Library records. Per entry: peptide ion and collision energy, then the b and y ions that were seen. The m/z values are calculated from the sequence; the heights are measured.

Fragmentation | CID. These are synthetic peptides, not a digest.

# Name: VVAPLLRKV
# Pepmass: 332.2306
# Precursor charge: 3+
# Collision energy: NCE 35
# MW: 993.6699
199.14 11% = b2
363.26 4% = y6++
398.77 100% = y7++
448.31 27% = y8++

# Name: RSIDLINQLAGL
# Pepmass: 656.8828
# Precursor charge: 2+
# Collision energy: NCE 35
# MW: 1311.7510
189.12 1% = y2
260.16 8% = y3
357.22 2% = b3
373.24 7% = y4
470.76 10% = b8++
472.25 4% = b4
501.30 5% = y5
527.31 28% = b9++
562.82 100% = b10++
585.34 10% = b5
591.34 57% = b11++
615.35 28% = y6
698.42 39% = b6
728.43 6% = y7
812.46 7% = b7
841.51 3% = y8
940.52 20% = b8
956.54 2% = y9
1053.61 32% = b9
1069.63 2% = y10
1124.64 12% = b10
1181.66 5% = b11

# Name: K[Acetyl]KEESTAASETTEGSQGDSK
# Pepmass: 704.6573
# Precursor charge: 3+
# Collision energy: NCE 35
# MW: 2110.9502
234.14 5% = y2
279.15 2% = b4++
299.21 3% = b2
311.15 3% = y6++
349.17 1% = y3
404.18 2% = y8++
406.19 22% = y4
408.71 1% = b7++
428.25 9% = b3
444.23 3% = b8++
454.70 1% = y9++
487.74 12% = b9++
505.23 17% = y10++
534.25 16% = y5
552.26 46% = b10++
557.29 12% = b4
569.75 3% = y11++
602.79 48% = b11++
613.26 17% = y12++
621.28 14% = y6
644.33 15% = b5
648.78 17% = y13++
653.31 19% = b12++
678.31 100% = y7
684.30 8% = y14++
717.83 17% = b13++
745.37 5% = b6
746.34 24% = b14++
807.35 38% = y8
816.41 13% = b7
853.89 25% = b16++
882.40 7% = b17++
887.45 24% = b8
908.40 28% = y9
939.91 26% = b18++
971.43 2% = y19++
974.48 18% = b9
983.43 4% = b19++
1009.44 57% = y10
1103.52 16% = b10
1138.49 10% = y11
1225.52 9% = y12
1296.56 2% = y13
1305.62 2% = b12

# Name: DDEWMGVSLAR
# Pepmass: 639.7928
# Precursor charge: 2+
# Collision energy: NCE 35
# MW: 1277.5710
231.06 4% = b2
246.16 6% = y2
359.24 12% = y3
360.10 15% = b3
446.27 79% = y4
524.77 5% = y9++
545.34 14% = y5
546.18 41% = b4
582.28 4% = y10++
602.36 100% = y6
677.22 38% = b5
733.40 69% = y7
734.24 22% = b6
833.31 51% = b7
919.48 29% = y8
920.35 18% = b8
1033.43 5% = b9
1048.52 4% = y9
1104.47 5% = b10

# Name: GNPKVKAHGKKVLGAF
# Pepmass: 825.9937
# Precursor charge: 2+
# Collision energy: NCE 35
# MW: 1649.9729
397.22 2% = b4
407.23 2% = y4
478.79 2% = y9++
496.29 12% = b5
506.30 3% = y5
509.30 2% = b10++
573.35 1% = b11++
622.88 10% = b12++
624.38 3% = b6
634.39 8% = y6
679.42 39% = b13++
695.42 6% = b7
707.94 18% = b14++
740.46 36% = y14++
743.45 100% = b15++
762.49 4% = y7
797.48 3% = y15++
819.51 2% = y8
832.48 3% = b8
889.50 4% = b9
956.57 15% = y9
1017.60 9% = b10
1027.60 12% = y10
1145.69 8% = b11
1155.70 16% = y11
1244.76 5% = b12
1254.77 7% = y12

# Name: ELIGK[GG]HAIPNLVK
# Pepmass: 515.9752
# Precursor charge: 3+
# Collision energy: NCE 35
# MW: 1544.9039
243.13 5% = b2
285.68 3% = y5++
356.22 2% = b3
432.24 1% = b7++
446.27 7% = y8++
488.78 5% = b8++
567.34 8% = y9++
570.36 26% = y5
595.85 100% = y10++
652.40 41% = y11++
683.45 4% = y6
700.41 1% = b12++
708.94 4% = y12++
754.48 3% = y7

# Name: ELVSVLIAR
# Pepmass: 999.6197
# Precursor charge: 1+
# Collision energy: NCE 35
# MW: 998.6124
342.20 9% = b3
359.24 3% = y3
429.23 8% = b4
472.32 9% = y4
528.30 10% = b5
571.39 8% = y5
641.39 24% = b6
658.42 12% = y6
754.47 6% = b7
757.49 8% = y7
825.51 2% = b8
870.58 100% = y8

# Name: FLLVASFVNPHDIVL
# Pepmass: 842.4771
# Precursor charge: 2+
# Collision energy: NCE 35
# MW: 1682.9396
261.16 3% = b2
374.24 3% = b3
473.31 4% = b4
527.29 1% = y9++
544.35 5% = b5
570.81 3% = y10++
596.34 6% = y5
606.32 1% = y11++
613.34 5% = b11++
655.86 1% = y12++
670.85 5% = b12++
693.39 34% = y6
712.40 21% = y13++
727.40 43% = b13++
768.94 5% = y14++
776.93 100% = b14++
778.45 52% = b7
807.44 34% = y7
877.52 18% = b8
906.50 14% = y8
991.56 12% = b9
1053.57 6% = y9
1140.60 12% = y10
1211.64 10% = y11
1340.70 3% = b12
1423.79 1% = y13
1453.78 6% = b13

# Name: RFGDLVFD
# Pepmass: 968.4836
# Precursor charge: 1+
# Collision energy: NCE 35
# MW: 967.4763
304.18 4% = b2
361.20 5% = b3
476.23 100% = b4
589.31 8% = b5
665.31 2% = y6
688.38 12% = b6
812.38 3% = y7
835.45 77% = b7

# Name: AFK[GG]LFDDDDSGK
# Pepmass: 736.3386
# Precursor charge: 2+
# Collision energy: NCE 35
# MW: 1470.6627
291.17 8% = y3
406.19 7% = y4
461.25 62% = b3
521.22 10% = y5
574.33 41% = b4
627.29 94% = y10++
636.25 21% = y6
700.82 12% = y11++
721.40 21% = b5
751.27 37% = y7
836.43 10% = b6
898.34 85% = y8
951.46 5% = b7
1011.43 100% = y9
1066.48 5% = b8
1181.51 8% = b9
1253.56 5% = y10
1268.54 2% = b10
1325.56 2% = b11

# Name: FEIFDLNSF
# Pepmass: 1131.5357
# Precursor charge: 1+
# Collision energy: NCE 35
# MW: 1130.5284
367.16 2% = y3
390.20 13% = b3
480.25 3% = y4
537.27 6% = b4
595.27 9% = y5
652.30 41% = b5
742.34 22% = y6
765.38 75% = b6
855.42 20% = y7
879.42 50% = b7
966.46 100% = b8
984.47 4% = y8

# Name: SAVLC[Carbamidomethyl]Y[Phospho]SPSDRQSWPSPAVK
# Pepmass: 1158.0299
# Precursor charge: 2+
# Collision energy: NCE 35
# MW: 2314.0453
371.23 3% = b4
414.27 52% = y4
501.30 5% = y5
531.26 4% = b5
578.32 5% = y10++
598.36 80% = y6
635.83 9% = y11++
658.77 4% = b11++
679.35 1% = y12++
722.80 2% = b12++
727.87 11% = y13++
766.32 19% = b13++
771.39 12% = y14++
774.29 8% = b6
784.44 19% = y7
859.36 11% = b14++
861.32 19% = b7
871.47 32% = y8
892.90 16% = y15++
907.88 8% = b15++
951.40 3% = b16++
958.37 11% = b8
972.92 32% = y16++
999.53 16% = y9
1029.46 62% = y17++
1035.44 19% = b18++
1045.41 16% = b9
1079.00 64% = y18++
1084.98 47% = b19++
1114.51 10% = y19++
1270.65 22% = y11
1316.53 38% = b11
1357.69 19% = y12
1444.59 39% = b12
1454.74 67% = y13
1531.62 22% = b13
1541.77 51% = y14
1717.70 100% = b14
1784.80 16% = y15
1814.76 3% = b15
1901.79 15% = b16
1944.83 20% = y16
1998.84 1% = b17

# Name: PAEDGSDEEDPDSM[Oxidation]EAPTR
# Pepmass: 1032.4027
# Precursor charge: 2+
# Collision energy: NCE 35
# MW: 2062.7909
298.14 1% = b3
373.22 15% = y3
413.17 18% = b4
444.26 13% = y4
470.19 1% = b5
557.22 2% = b6
573.30 6% = y5
672.25 22% = b7
720.33 4% = y6
801.29 7% = b8
807.37 33% = y7
922.39 3% = y8
930.33 17% = b9
948.36 6% = y17++
983.88 1% = y18++
1019.45 100% = y9
1045.36 61% = b10
1134.47 34% = y10
1257.44 22% = b12
1263.52 16% = y11
1344.47 2% = b13
1392.56 22% = y12
1491.51 2% = b14
1507.59 8% = y13
1594.62 4% = y14
1620.55 6% = b15
1651.64 20% = y15
1691.59 10% = b16
1766.67 5% = y16
1889.69 2% = b18

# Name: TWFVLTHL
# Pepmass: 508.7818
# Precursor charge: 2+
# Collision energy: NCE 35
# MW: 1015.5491
269.16 3% = y2
288.13 46% = b2
370.21 5% = y3
435.20 12% = b3
443.23 17% = b7++
458.26 4% = y7++
483.29 15% = y4
534.27 6% = b4
582.36 16% = y5
647.36 4% = b5
729.43 100% = y6
748.40 1% = b6
885.46 4% = b7